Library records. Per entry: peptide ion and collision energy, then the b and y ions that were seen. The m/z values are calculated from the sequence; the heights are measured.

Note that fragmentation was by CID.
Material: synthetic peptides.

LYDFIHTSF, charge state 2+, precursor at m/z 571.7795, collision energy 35
(166.086,3) <y1>
(246.116,1) <y4^2>
(253.118,3) <y2>
(277.155,26) <b2>
(354.166,3) <y3>
(376.192,2) <y6^2>
(392.182,16) <b3>
(395.200,1) <b6^2>
(433.706,1) <y7^2>
(445.724,1) <b7^2>
(489.240,13) <b8^2>
(491.225,18) <y4>
(515.237,3) <y8^2>
(539.250,9) <b4>
(604.309,13) <y5>
(652.334,7) <b5>
(751.377,19) <y6>
(789.393,8) <b6>
(866.404,100) <y7>
(890.441,3) <b7>
(977.473,18) <b8>
(1029.468,8) <y8>

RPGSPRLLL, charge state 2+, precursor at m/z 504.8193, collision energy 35
(245.186,11) <y2>
(248.137,1) <b5^2>
(254.161,5) <b2>
(306.216,1) <y5^2>
(311.183,2) <b3>
(326.188,16) <b6^2>
(358.270,3) <y3>
(378.242,1) <y7^2>
(382.730,12) <b7^2>
(398.215,5) <b4>
(426.769,20) <y8^2>
(439.272,100) <b8^2>
(514.371,1) <y4>
(611.424,3) <y5>
(651.369,2) <b6>
(698.456,2) <y6>
(755.477,6) <y7>
(764.453,1) <b7>
(852.530,28) <y8>
(877.537,11) <b8>

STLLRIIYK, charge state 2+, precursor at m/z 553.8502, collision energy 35
(189.087,2) <b2>
(286.182,1) <b5^2>
(302.171,2) <b3>
(310.176,43) <y2>
(342.724,2) <b6^2>
(399.266,1) <b7^2>
(403.268,3) <y6^2>
(415.255,1) <b4>
(423.260,7) <y3>
(459.810,24) <y7^2>
(480.797,1) <b8^2>
(510.334,8) <y8^2>
(536.344,10) <y4>
(571.356,10) <b5>
(684.440,18) <b6>
(692.445,11) <y5>
(797.524,100) <b7>
(805.529,16) <y6>
(918.614,12) <y7>
(960.588,53) <b8>
(1019.661,1) <y8>

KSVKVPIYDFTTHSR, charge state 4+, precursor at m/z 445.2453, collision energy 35
(158.105,1) <b3^2>
(167.424,1) <y4^3>
(175.119,1) <y1>
(181.460,1) <b5^3>
(200.109,5) <y3^2>
(201.107,1) <y5^3>
(213.811,1) <b6^3>
(216.134,1) <b2>
(222.152,1) <b4^2>
(250.632,3) <y4^2>
(262.151,7) <y2>
(271.687,3) <b5^2>
(288.472,1) <y7^3>
(301.156,2) <y5^2>
(305.860,1) <b8^3>
(315.203,2) <b3>
(320.213,1) <b6^2>
(342.826,2) <y8^3>
(344.203,1) <b9^3>
(374.690,25) <y6^2>
(376.755,6) <b7^2>
(393.225,1) <b10^3>
(399.210,9) <y3>
(412.872,93) <y10^3>
(432.204,18) <y7^2>
(445.895,1) <y11^3>
(458.287,2) <b8^2>
(460.590,1) <b12^3>
(500.258,9) <y4>
(506.277,1) <b13^3>
(513.736,26) <y8^2>
(515.800,13) <b9^2>
(521.616,5) <y13^3>
(535.287,1) <b14^3>
(542.366,9) <b5>
(550.626,100) <y14^3>
(570.278,10) <y9^2>
(589.334,3) <b10^2>
(601.305,4) <y5>
(618.804,46) <y10^2>
(639.419,1) <b6>
(639.858,1) <b11^2>
(668.338,7) <y11^2>
(690.382,1) <b12^2>
(732.386,5) <y12^2>
(748.374,2) <y6>
(752.503,1) <b7>
(802.428,1) <b14^2>
(825.436,1) <y14^2>
(863.401,1) <y7>
(915.566,1) <b8>
(1026.464,1) <y8>
(1030.593,1) <b9>
(1139.548,1) <y9>
(1236.601,1) <y10>

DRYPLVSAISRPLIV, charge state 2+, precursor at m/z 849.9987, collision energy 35
(272.135,2) <b2>
(399.266,1) <y7^2>
(416.222,1) <b7^2>
(435.199,2) <b3>
(441.307,1) <y4>
(451.740,1) <b8^2>
(478.300,1) <y9^2>
(508.282,1) <b9^2>
(532.251,1) <b4>
(597.408,2) <y5>
(629.849,8) <b11^2>
(645.336,1) <b5>
(678.375,1) <b12^2>
(684.440,2) <y6>
(714.435,3) <y13^2>
(734.917,4) <b13^2>
(744.404,4) <b6>
(791.459,12) <b14^2>
(792.485,100) <y14^2>
(797.524,2) <y7>
(831.436,8) <b7>
(868.561,2) <y8>
(902.473,2) <b8>
(955.594,5) <y9>
(1015.557,2) <b9>
(1054.662,3) <y10>
(1102.589,1) <b10>
(1167.746,1) <y11>
(1258.690,1) <b11>
(1264.799,9) <y12>
(1355.743,1) <b12>
(1427.862,6) <y13>
(1468.827,1) <b13>

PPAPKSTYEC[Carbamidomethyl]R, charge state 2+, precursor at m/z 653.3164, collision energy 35
(195.113,3) <b2>
(246.152,1) <b5^2>
(266.150,13) <b3>
(335.150,41) <y2>
(340.192,1) <b7^2>
(363.203,1) <b4>
(421.724,1) <b8^2>
(464.192,3) <y3>
(472.219,9) <y7^2>
(486.245,1) <b9^2>
(491.298,6) <b5>
(520.745,61) <y8^2>
(556.264,32) <y9^2>
(566.261,2) <b10^2>
(578.330,2) <b6>
(604.790,100) <y10^2>
(627.255,5) <y4>
(679.377,1) <b7>
(728.303,10) <y5>
(815.335,32) <y6>
(842.441,2) <b8>
(943.430,8) <y7>
(971.483,39) <b9>
(1040.483,62) <y8>
(1111.520,19) <y9>
(1131.514,4) <b10>
(1208.573,10) <y10>

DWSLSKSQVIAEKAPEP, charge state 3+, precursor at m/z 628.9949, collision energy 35
(245.113,4) <y2>
(271.153,1) <y5^2>
(302.114,1) <b2>
(342.166,3) <y3>
(359.182,1) <b6^2>
(371.193,2) <y7^2>
(389.146,3) <b3>
(413.203,2) <y4>
(427.735,4) <y8^2>
(477.269,2) <y9^2>
(502.230,5) <b4>
(516.261,8) <b9^2>
(541.298,9) <y5>
(584.814,15) <y11^2>
(589.262,3) <b5>
(608.322,21) <b11^2>
(648.862,3) <y12^2>
(670.341,11) <y6>
(672.843,3) <b12^2>
(692.378,5) <y13^2>
(717.357,4) <b6>
(736.891,7) <b13^2>
(741.378,15) <y7>
(748.920,5) <y14^2>
(772.409,16) <b14^2>
(792.436,11) <y15^2>
(804.389,2) <b7>
(820.936,11) <b15^2>
(854.462,5) <y8>
(885.457,100) <b16^2>
(885.475,100) <y16^2>
(932.447,1) <b8>
(953.530,1) <y9>
(1031.516,4) <b9>
(1144.600,1) <b10>
(1168.621,1) <y11>
(1215.637,1) <b11>
(1344.679,1) <b12>

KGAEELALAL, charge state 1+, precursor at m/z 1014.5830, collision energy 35
(316.223,1) <y3>
(386.203,2) <b4>
(387.260,1) <y4>
(500.344,2) <y5>
(515.246,4) <b5>
(628.330,13) <b6>
(629.387,1) <y6>
(699.367,28) <b7>
(758.429,1) <y7>
(812.451,83) <b8>
(829.467,1) <y8>
(883.488,100) <b9>
(886.488,1) <y9>